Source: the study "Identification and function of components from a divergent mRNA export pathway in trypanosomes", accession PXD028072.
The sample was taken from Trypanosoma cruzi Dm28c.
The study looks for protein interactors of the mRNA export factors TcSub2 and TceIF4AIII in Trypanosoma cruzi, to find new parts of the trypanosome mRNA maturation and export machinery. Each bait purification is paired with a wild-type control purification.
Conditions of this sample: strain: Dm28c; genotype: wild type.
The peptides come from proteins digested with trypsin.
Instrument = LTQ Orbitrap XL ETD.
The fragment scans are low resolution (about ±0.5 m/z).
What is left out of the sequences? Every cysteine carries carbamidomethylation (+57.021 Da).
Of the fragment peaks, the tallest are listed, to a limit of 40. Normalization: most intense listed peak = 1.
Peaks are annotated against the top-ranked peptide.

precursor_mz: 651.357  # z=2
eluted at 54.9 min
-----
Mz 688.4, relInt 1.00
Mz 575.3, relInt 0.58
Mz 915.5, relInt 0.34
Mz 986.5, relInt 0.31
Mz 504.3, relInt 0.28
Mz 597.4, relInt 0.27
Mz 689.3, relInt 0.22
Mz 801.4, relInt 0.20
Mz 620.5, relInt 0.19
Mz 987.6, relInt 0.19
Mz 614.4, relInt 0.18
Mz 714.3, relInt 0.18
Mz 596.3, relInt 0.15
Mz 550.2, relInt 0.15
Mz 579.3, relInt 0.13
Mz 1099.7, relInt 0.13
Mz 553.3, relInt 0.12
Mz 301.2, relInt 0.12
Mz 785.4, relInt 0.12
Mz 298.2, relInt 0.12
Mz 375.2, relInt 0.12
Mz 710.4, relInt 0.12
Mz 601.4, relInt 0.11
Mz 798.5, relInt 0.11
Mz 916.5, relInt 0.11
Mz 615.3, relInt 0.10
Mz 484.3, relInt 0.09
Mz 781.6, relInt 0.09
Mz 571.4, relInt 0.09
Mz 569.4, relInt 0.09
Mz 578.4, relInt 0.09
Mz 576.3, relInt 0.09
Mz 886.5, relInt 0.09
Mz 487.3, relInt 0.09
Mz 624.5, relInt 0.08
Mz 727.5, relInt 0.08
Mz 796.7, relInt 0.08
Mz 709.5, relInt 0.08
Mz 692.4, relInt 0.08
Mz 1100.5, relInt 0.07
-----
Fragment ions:
375.2,y_3+
504.3,y_4+
575.3,y_5+
688.4,y_6+
801.4,y_7+
915.5,y_8+
986.5,y_9+
1099.7,y_10+
614.4,b_6+
727.5,b_7+
798.5,b_8+
298.2,b_3-H2O+
484.3,b_5-NH3+
596.3,b_6-H2O+
597.4,b_6-NH3+
709.5,b_7-H2O+
710.4,b_7-NH3+
576.3,y_5+ M+1
615.3,b_6+ M+1
689.3,y_6+ M+1
916.5,y_8+ M+1
987.6,y_9+ M+1
1100.5,y_10+ M+1
Sequence: TTIANILAEEAR - very strong, 99%
Formula: C55H96N16O20; Bond coverage: 8 of 11; From protein: Phosphoribulokinase/uridine kinase domain-containing protein (TCDM_05145, V5AZD0); Residues: 44-55; Residues the ladder does not order: E10-R12